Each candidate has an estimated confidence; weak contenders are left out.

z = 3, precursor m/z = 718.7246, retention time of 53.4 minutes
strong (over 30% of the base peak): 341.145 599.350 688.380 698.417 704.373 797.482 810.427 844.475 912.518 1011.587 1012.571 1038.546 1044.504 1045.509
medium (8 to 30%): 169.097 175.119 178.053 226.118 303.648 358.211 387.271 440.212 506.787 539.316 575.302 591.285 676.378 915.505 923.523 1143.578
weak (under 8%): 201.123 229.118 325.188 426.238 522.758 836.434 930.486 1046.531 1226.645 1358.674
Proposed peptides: {"GRDYVLPQDVVDVVPDVLR": "near certain"}
PTMs: none
Formula: C96H156N26O30
Explained intensity: 62%
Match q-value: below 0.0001
Protein match: MoxR-like ATPase (RAM_25205, A0A9R0NZL5)
Species: Amycolatopsis mediterranei
Measured neutral mass: 2153.152 Da
Order not shown by the fragments: G1-V5, P7-D9, P15-D16, V17-L18
Peak labels: 175.119 y1, 226.118 internal PQ, 341.145 internal PQD, 387.271 y3, 440.212 internal PQDV, 522.758 b9^2, 591.285 b5, 599.350 y5, 676.378 a6, 698.417 y6, 704.373 b6, 797.482 y7, 912.518 y8, 1011.587 y9, 1044.504 b9, 1045.509 b9 M+1, 1143.578 b10

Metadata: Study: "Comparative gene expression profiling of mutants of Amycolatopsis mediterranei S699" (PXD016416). Source organism: Amycolatopsis mediterranei S699. Experimental condition: material: cells. Digestion: trypsin. The data come from Q Exactive.